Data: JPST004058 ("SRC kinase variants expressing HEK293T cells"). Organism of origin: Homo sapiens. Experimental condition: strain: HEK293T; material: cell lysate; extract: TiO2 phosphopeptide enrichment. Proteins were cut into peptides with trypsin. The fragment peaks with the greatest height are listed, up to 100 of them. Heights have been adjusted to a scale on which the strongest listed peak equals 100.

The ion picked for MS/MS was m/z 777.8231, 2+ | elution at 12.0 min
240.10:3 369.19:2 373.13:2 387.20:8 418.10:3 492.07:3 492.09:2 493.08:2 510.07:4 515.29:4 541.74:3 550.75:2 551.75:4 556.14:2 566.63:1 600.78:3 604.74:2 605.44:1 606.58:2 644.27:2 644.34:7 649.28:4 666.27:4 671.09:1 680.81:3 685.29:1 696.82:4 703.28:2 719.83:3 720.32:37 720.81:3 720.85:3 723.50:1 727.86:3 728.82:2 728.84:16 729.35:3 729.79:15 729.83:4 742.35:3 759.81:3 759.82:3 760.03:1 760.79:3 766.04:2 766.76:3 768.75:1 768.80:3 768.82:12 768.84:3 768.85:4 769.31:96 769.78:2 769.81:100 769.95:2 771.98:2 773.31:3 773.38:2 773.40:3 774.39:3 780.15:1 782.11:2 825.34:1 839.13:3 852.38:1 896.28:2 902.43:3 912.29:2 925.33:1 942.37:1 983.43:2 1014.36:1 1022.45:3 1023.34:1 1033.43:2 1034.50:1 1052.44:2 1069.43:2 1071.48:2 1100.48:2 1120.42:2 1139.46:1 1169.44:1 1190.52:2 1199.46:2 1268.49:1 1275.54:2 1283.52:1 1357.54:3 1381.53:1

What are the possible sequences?
1. QEVES[Phospho]EEEKPDR: near certain

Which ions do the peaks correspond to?
ion	m/z
y3 +PDR	387.20
y4 +K	515.29
y5 +E	644.34
y6 +E	773.38
y7 +E	902.43
y8 +S[Phospho]	1069.43
y10++ +VE	649.28
y3-H2O	369.19
y9-H3PO4	1100.48
y9-H3PO4++	550.75
b2-H2O	240.10
b8-H3PO4	942.37
b8-NH3	1023.34
parent-H3PO4++	728.84
parent-H2O++	768.82
parent-NH3++	769.31
parent-NH3++ M+1	769.81

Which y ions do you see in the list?
y3, y4, y5, y6, y7, y8 and y10.

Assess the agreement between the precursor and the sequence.
The error is +4.5 ppm, given a calculated m/z of 777.8196.

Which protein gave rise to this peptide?
Cysteine-rich protein 2-binding protein (KAT14, Q9H8E8), residues 412 to 423.